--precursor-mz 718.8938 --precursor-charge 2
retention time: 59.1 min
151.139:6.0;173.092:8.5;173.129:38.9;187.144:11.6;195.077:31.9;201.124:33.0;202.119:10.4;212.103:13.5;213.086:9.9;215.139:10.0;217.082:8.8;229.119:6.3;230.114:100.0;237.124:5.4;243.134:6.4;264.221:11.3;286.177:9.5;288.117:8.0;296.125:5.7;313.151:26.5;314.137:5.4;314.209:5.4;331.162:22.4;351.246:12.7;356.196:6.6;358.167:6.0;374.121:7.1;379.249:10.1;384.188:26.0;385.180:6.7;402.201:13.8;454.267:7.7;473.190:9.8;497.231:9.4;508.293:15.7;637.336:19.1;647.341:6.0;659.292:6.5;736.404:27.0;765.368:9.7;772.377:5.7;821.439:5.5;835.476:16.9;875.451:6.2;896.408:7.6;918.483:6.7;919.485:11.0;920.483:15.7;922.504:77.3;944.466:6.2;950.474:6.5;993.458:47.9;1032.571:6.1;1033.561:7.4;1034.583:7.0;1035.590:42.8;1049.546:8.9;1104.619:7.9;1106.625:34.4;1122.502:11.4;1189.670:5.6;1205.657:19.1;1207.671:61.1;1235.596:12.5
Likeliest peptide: TQTAISVVEEDLK[Label:2H(4)] (confident, 99%)
PTMs: a SILAC label on K13; Monoisotopic mass: 1435.7708 Da; Share of listed intensity explained: 65%; Backbone bonds with an ion: 11 of 12; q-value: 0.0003; Organism: Homo sapiens
Fragment matches:
- 230.114: b2
- 922.504: y8
- 1207.671: y11
- 1035.590: y9
- 173.129: int. IS-28
- 1106.625: y10
- 201.124: int. IS
- 736.404: y6
- 313.151: b3-18
- 384.188: b4-18
- 331.162: b3
- 637.336: y5
- 835.476: y7
- 508.293: y4
- 402.201: b4
- 212.103: b2-18
- 264.221: y2
- 202.119: a2
- 379.249: y3
- 213.086: b2-17
- 473.190: int. VEED
- 286.177: int. TAI
- 173.092: int. TA
- 374.121: int. EED
- 229.119: int. VE
- 151.139: y1
- 1189.670: y11-18
- 314.137: b3-17

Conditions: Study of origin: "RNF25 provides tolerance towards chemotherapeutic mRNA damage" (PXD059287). In terms of species, the sample is from Homo sapiens. Recorded for this sample: strain: HAP1; material: cells; dose: 5 µM; time: 4 hours; extract: diGly (ubiquitin remnant) peptide enrichment. Digest: trypsin. These are HCD spectra acquired on Q Exactive Plus.